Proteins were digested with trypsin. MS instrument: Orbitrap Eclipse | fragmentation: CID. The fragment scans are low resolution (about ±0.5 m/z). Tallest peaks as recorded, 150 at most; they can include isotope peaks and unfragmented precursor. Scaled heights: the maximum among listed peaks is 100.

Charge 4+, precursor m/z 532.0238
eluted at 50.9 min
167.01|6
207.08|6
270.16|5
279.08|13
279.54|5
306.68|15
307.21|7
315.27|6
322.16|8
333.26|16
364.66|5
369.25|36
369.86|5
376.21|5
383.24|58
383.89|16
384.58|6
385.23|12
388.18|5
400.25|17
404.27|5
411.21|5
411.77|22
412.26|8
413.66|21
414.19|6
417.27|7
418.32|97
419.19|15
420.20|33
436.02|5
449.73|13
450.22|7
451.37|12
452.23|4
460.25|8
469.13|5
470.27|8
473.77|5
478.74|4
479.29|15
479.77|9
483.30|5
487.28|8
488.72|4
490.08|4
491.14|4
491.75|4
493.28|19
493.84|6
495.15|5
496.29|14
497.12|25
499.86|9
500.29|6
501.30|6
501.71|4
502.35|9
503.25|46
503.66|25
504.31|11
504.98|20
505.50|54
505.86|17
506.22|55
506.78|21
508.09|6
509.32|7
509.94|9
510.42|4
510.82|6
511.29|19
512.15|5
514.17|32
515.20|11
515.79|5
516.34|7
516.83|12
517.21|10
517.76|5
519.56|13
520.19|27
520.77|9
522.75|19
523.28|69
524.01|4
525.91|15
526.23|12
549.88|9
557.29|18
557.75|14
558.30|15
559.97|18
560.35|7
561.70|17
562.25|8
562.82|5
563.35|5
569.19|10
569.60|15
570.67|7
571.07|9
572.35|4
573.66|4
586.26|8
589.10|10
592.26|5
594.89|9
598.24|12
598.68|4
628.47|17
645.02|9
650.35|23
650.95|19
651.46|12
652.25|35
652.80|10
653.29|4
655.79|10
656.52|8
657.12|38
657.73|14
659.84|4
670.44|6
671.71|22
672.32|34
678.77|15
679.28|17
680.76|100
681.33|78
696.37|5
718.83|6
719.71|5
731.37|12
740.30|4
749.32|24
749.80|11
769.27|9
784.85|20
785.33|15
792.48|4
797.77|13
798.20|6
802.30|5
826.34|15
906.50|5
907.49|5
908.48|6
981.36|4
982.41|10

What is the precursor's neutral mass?
First m/z − 1.00728, then × 4: 2124.066 Da.

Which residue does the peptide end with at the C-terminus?
Residue: arginine (R).

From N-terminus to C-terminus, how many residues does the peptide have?
A total of 17 residues.

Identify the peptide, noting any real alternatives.
(+304.21)-LLPHGYEGQGPDHSSAR
Reliability: confident, 99%

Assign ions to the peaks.
680.76 y13^2
418.32 b1
383.24 b4^2
506.22 y10^2
503.25 a2
652.25 y12^2
672.32 y6
420.20 y4
749.32 y14^2
650.35 b9^2
413.66 y8^2
784.85 b12^2
557.29 y5
628.47 b3
333.26 y3
826.34 y8
419.19 b1+i
797.77 y15^2
769.27 y7
571.07 y11^2
586.26 b8^2

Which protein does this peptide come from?
Multifunctional oxoglutarate decarboxylase/oxoglutarate dehydrogenase thiamine pyrophosphate-binding subunit/dihydrolipoyllysine-residue succinyltransferase subunit (J4032_06885, A0ABY3WLB5), residues 1055 to 1071; number of other genes with the same peptide: 1.